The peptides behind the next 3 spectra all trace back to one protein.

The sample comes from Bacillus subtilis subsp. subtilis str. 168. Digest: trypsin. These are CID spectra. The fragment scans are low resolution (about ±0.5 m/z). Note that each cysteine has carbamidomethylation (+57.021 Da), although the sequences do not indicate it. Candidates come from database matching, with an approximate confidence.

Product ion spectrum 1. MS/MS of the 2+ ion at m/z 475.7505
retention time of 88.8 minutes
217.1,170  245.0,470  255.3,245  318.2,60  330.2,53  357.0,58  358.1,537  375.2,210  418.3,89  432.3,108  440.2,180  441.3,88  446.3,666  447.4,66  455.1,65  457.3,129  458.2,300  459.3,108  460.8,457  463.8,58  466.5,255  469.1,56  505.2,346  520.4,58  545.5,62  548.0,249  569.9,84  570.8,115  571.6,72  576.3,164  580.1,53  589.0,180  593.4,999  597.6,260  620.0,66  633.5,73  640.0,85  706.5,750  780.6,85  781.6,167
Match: DELFASLR
Est. probability: 0.99
Peaks accounted for: y_3 = 375.2 | y_4 = 446.3 | y_5 = 593.4 | y_6 = 706.5 | y_7^2 = 418.3 | b_2 = 245.0 | b_3 = 358.1 | b_4 = 505.2 | b_5 = 576.3 | a_2 = 217.1 | a_3 = 330.2 | y_4 M+1 = 447.4

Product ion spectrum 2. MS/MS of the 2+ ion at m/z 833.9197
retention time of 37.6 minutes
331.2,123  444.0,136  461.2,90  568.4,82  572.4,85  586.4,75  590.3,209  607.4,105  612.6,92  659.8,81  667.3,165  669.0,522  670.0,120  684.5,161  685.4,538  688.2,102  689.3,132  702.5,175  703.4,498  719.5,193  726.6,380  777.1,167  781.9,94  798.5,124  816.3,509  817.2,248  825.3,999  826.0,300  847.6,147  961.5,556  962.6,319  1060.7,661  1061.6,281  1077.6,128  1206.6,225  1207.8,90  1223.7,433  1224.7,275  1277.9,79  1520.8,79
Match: NTDLYVNKEEAGSVK
Est. probability: 0.99
Peaks accounted for: y_5 = 461.2 | y_7 = 719.5 | y_8 = 847.6 | y_9 = 961.5 | y_10 = 1060.7 | y_11 = 1223.7 | y_11^2 = 612.6 | y_12^2 = 669.0 | y_13^2 = 726.6 | y_14^2 = 777.1 | b_3 = 331.2 | b_5 = 607.4 | b_9 = 1077.6 | b_10 = 1206.6 | b_14 = 1520.8 | y_6-18 = 572.4 | b_6-17 = 689.3 | y_6 or b_5-17 = 590.3 | y_7-17 or b_13-18^2 = 702.5 | precursor-18^2 = 825.3 | y_9 M+1 = 962.6 | y_10 M+1 = 1061.6 | b_10 M+1 = 1207.8 | y_11 M+1 = 1224.7

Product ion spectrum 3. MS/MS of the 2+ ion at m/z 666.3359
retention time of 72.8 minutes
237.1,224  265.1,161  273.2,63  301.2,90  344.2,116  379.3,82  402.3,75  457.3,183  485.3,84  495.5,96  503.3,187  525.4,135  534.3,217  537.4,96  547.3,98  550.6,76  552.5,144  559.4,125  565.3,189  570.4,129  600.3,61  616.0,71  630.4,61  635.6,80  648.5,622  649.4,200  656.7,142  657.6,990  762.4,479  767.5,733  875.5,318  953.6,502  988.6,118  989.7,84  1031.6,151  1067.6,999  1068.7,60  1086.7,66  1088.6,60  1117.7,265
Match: TYNWTYTGVVK
Est. probability: 0.99
Peaks accounted for: y_4 = 402.3 | y_5 = 503.3 | y_7 = 767.5 | y_8 = 953.6 | y_9 = 1067.6 | y_9^2 = 534.3 | y_10^2 = 616.0 | b_2 = 265.1 | b_3 = 379.3 | b_4 = 565.3 | b_9 = 1086.7 | y_5-18 = 485.3 | y_9-18^2 = 525.4 | b_4-18 = 547.3 | a_2 = 237.1 | precursor-18^2 = 657.6 | y_9 M+1 = 1068.7

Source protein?
Uncharacterized membrane protein YvbJ (yvbJ, O32247).

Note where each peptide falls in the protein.
DELFASLR (133-140), NTDLYVNKEEAGSVK (181-195), TYNWTYTGVVK (585-595).

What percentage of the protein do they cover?
Of 605 residues, they cover 34 (6%).